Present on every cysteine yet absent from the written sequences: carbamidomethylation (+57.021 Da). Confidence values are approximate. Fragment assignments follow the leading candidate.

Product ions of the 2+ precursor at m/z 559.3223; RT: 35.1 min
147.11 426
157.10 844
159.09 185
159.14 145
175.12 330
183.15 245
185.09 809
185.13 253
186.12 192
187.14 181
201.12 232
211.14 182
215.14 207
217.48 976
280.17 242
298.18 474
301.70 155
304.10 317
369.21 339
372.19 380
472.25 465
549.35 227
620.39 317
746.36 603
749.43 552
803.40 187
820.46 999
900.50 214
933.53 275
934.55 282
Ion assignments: {"y1": 147.11, "y4": 549.35, "y5": 620.39, "y6": 749.43, "y7": 820.46, "b2": 185.09, "b3": 298.18, "b4": 369.21, "b3-H2O": 280.17, "a2": 157.10, "int PI-CO": 183.15, "int IA": 185.13, "int PI": 211.14}
Rank 1: SPIAEAVFRK
Confidence: very high, 99%
PTMs: none | Monoisotopic mass: 1116.6291 Da | Precursor mass error: +0.8 ppm | Intensity explained: 53% | Backbone bonds with an ion: 6 of 9 | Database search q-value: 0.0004 | Measured neutral mass: 1116.630 Da

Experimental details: Source organism: Bos taurus. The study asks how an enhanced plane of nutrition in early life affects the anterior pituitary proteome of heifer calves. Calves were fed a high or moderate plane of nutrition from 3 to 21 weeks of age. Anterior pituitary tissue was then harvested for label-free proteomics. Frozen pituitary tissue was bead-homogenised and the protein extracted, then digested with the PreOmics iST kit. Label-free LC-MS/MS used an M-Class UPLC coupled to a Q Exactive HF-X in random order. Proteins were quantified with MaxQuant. Conditions of this sample: material: anterior pituitary; time: 21 weeks of age. The peptides come from proteins digested with trypsin. Fragment ions were generated by HCD.